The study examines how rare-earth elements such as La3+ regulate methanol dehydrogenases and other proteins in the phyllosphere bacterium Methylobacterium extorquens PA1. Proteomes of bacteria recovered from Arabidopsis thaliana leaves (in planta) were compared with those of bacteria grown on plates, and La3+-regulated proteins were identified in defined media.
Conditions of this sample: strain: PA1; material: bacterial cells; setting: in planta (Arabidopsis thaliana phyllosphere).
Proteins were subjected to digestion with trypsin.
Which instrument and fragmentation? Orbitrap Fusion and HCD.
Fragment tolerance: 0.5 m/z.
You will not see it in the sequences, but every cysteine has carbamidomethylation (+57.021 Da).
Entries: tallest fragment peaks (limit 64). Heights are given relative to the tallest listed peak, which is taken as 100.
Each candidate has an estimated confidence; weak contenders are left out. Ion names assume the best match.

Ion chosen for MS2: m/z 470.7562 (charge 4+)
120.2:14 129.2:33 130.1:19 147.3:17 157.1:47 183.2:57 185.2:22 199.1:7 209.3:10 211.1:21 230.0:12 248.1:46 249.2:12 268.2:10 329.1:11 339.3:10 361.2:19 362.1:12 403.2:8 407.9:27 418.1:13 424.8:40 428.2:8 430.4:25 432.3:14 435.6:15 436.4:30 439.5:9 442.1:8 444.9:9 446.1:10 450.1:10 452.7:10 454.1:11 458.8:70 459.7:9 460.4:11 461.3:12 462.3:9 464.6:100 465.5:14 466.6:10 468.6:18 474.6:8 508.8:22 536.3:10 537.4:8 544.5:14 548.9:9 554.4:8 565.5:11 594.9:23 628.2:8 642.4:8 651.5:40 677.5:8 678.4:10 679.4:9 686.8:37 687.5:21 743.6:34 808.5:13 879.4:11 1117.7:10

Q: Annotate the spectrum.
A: 147.3 y1 +K, 677.5 y6, 808.5 y7 +M, 879.4 y8 +A, 508.8 y9++ +H, 544.5 y10++ +A, 594.9 y11++ +T, 651.5 y12++ +L, 686.8 y13++ +A, 743.6 y14++ +I, 185.2 b2 +AI, 129.2 y1-H2O, 642.4 y12-H2O++, 157.1 a2

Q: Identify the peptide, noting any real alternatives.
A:
#1 AIPIIALTAHAMSGDRDK, 99%